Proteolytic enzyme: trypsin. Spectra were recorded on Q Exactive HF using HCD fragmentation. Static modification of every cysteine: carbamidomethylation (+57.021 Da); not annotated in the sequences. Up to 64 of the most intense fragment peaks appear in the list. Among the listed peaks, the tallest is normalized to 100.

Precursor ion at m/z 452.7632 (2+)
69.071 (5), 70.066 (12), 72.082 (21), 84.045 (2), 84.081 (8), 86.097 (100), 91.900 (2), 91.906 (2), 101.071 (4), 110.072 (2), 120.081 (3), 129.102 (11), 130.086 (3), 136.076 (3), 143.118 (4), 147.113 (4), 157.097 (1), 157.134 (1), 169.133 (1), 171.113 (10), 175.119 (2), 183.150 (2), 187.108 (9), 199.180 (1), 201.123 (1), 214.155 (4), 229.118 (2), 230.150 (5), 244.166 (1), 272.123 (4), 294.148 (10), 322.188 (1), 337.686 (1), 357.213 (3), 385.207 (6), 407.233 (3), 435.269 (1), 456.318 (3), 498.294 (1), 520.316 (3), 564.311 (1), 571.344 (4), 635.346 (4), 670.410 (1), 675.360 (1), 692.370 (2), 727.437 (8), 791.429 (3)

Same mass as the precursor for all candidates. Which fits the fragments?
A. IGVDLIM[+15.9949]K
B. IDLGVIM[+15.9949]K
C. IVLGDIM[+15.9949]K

A, i.e. IGVDLIM[+15.9949]K.

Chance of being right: 99%
Matched peaks:
immonium L/I: 86.097
immonium V: 72.082
y1-H2O: 129.102
y2: 294.148
b2: 171.113
immonium K-NH3: 84.081
y7-CH4SO: 727.437
b4: 385.207
y2-CH4SO: 230.150
a2: 143.118
y1: 147.113
GVD internal: 272.123
y5: 635.346
y5-CH4SO: 571.344
y3: 407.233
y4-CH4SO: 456.318
y1-NH3: 130.086
y4: 520.316
a4: 357.213
y7: 791.429
DL internal: 229.118
y6-CH4SO: 670.410
DL-CO internal: 201.123
GV internal: 157.097
b5: 498.294